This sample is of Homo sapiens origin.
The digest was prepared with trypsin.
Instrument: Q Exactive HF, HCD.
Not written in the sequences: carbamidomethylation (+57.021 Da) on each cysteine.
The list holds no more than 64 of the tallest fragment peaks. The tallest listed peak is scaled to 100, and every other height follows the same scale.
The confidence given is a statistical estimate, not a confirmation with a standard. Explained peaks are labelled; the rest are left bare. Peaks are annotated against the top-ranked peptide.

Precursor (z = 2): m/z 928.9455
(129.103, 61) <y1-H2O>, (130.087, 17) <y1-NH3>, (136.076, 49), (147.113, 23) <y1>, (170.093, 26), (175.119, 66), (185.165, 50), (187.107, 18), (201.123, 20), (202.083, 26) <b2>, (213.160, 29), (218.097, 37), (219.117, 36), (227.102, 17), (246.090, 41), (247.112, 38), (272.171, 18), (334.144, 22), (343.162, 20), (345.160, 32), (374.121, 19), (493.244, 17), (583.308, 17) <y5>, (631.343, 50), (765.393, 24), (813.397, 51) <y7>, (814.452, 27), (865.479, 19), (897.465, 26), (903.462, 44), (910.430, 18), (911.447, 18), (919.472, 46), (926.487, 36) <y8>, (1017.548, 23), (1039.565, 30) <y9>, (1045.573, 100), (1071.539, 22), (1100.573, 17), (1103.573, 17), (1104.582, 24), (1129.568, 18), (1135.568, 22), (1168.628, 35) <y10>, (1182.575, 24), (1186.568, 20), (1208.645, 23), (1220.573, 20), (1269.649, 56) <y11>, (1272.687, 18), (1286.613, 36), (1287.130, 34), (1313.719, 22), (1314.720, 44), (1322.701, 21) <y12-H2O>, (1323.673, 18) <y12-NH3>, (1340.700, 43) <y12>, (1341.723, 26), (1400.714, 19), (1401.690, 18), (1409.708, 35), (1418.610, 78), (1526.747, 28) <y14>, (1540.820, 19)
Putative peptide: NSEGEATELITETFTSK
Confidence in the match: 99%
Formula: C78H125N19O33; Calculated mass: 1855.8687 Da; Precursor error: +4.2 ppm; Matched intensity: 23%; Cleavages seen: 10 of 16; From protein: General transcription and DNA repair factor IIH helicase/translocase subunit XPB (ERCC3, P19447); Neutral mass: 1855.876 Da; Order not shown by the fragments: N1-S2, G4-E5, T11-E12, T13-S16